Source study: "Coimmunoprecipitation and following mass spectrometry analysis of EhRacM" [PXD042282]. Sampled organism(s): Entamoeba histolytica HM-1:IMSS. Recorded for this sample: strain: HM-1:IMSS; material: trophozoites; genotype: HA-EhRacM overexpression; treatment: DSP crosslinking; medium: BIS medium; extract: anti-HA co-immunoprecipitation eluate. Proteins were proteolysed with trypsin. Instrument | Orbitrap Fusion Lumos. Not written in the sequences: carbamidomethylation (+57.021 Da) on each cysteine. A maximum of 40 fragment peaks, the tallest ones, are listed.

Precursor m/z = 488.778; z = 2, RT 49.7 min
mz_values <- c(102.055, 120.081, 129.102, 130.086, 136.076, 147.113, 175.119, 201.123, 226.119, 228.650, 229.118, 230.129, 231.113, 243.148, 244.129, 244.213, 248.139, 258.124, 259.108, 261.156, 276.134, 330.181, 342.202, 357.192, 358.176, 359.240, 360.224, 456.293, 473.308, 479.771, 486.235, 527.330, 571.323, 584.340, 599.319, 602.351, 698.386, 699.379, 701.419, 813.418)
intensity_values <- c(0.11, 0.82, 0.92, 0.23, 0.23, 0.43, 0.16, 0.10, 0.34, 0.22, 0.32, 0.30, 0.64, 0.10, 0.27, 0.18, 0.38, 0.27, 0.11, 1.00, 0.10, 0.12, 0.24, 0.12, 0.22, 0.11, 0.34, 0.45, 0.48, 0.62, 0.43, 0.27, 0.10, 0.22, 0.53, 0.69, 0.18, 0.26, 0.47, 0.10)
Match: QFVELVNK (high, 99%)
Mods: none
Monoisotopic mass: 975.5389 Da
Matched intensity: 74%
Backbone bonds with an ion: 6 of 7
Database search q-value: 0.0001
Protein match: Glycosyltransferase, putative (EHI_085980, C4M353)
Residues: 159-166
Measured neutral mass: 975.541 Da
Matched peaks:
| m/z | ion |
|---|---|
| 102.06 | immonium E |
| 120.08 | immonium F |
| 129.10 | y1-H2O |
| 130.09 | y1-NH3 |
| 147.11 | y1 |
| 201.12 | VE-CO internal |
| 229.12 | VE internal |
| 243.15 | y2-H2O |
| 244.13 | y2-NH3 |
| 248.14 | a2 |
| 258.12 | b2-H2O |
| 259.11 | b2-NH3 |
| 261.16 | y2 |
| 276.13 | b2 |
| 342.20 | VEL internal |
| 357.19 | b3-H2O |
| 358.18 | b3-NH3 |
| 360.22 | y3 |
| 473.31 | y4 |
| 479.77 | p-H2O++ |
| 486.24 | b4-H2O |
| 584.34 | y5-H2O |
| 599.32 | b5-H2O |
| 602.35 | y5 |
| 698.39 | b6-H2O |
| 701.42 | y6 |
| 813.42 | b7-NH3 |
Probably mixed in: QKPYTFGDAPLAR/3 at m/z 488.59, with y1 175.12, y3 359.24, y4 456.29, y5 527.33, y7 699.38